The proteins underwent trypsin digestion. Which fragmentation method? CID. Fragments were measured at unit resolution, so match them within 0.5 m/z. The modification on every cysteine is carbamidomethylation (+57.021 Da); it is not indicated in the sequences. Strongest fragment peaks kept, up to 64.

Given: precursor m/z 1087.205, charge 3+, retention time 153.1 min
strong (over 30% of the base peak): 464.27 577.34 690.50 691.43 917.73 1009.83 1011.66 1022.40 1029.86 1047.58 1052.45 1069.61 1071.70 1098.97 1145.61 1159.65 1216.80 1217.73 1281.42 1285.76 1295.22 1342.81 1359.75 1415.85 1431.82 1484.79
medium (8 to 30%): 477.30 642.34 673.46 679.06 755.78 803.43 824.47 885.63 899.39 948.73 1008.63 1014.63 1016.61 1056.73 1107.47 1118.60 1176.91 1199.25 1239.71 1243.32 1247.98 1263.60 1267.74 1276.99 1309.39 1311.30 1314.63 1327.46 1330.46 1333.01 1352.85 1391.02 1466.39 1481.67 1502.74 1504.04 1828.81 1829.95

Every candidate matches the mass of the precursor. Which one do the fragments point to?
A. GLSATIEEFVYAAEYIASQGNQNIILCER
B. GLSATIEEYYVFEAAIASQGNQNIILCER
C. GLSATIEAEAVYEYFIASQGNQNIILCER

Chosen: A (GLSATIEEFVYAAEYIASQGNQNIILCER).

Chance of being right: 98%
Annotated peaks: 1216.80 is y10; 1285.76 is b24^2; 917.73 is y7; 690.50 is y5; 1047.58 is b10; 577.34 is y4; 1431.82 is y12; 464.27 is y3; 1415.85 is y24^2; 1159.65 is y9; 1217.73 is y10 13C; 1022.40 is b19^2; 1828.81 is b17; 1263.60 is b12-H2O; 1481.67 is b14; 1829.95 is b17 13C; 1107.47 is y19^2; 1016.61 is y18-H2O^2; 1276.99 is b24-H2O^2; 803.43 is y6; 1502.74 is y13; 948.73 is b9; 1466.39 is y25^2; 1352.85 is b13